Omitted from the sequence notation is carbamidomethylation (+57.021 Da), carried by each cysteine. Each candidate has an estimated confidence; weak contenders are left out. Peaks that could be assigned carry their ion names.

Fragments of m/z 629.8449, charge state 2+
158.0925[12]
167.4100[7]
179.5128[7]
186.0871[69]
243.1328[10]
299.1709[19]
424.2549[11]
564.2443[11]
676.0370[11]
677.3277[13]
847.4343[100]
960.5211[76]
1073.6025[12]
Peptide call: not identified

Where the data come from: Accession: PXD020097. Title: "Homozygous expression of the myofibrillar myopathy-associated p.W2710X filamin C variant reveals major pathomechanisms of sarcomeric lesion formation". Derived from Mus musculus. Recorded for this sample: material: soleus muscle fiber sarcoplasm, laser-microdissected; extract: tryptic digest. Digestion was done with trypsin. Spectra from Q Exactive.